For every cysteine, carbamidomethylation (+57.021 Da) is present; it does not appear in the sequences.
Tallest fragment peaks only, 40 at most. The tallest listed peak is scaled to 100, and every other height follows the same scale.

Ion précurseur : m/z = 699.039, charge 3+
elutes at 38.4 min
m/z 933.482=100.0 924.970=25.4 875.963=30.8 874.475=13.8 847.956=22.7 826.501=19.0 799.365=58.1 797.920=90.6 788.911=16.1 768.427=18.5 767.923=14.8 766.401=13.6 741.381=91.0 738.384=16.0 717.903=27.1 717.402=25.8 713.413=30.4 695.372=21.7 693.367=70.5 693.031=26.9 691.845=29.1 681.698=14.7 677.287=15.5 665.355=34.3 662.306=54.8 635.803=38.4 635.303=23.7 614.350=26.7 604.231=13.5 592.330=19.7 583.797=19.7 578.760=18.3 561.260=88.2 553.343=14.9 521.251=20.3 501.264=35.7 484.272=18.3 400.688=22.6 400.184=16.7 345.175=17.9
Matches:
1. TKDGVIVLIDEIHTPDSSR, 0.99
PTMs: none
Molecular formula: C90H151N25O32
Calculated monoisotopic mass: 2094.0957 Da
Bond coverage: 13 of 18
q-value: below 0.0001
Source protein: Phosphoribosylaminoimidazole-succinocarboxamide synthase (purC, A0AAC9D4J6)
Neutral mass: 2094.095 Da
Fragment annotation: 345.175 b3+, 400.184 y7++, 501.264 b5+, 521.251 y9++, 561.260 y5+, 578.760 y10++, 592.330 b11++, 614.350 b6+, 635.303 y11++, 662.306 y6+, 665.355 y18+++, 691.845 y12++, 693.031 prec-H2O+++, 693.367 prec-NH3+++, 713.413 b7+, 717.402 b13++, 717.903 b13++ isotope, 741.381 y13++, 767.923 b14++, 768.427 b14++ isotope, 788.911 y14-H2O++, 797.920 y14++, 799.365 y7+, 826.501 b8+, 875.963 y16++, 924.970 y17-NH3++, 933.482 y17++

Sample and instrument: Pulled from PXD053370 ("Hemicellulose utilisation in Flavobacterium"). The biological material was derived from Flavobacterium sp. F52. Cultures harvested at mid-late growth, lysed by boiling in LDS buffer, single SDS-PAGE gel band excised, reduced/alkylated, trypsin digested; nanoLC-ESI-MS/MS on Orbitrap Fusion, 60 min gradient, 25 cm column; MaxQuant LFQ. Conditions of this sample: material: whole cells; medium: minimal A medium with glucose. Enzyme: trypsin. Run on Orbitrap Fusion.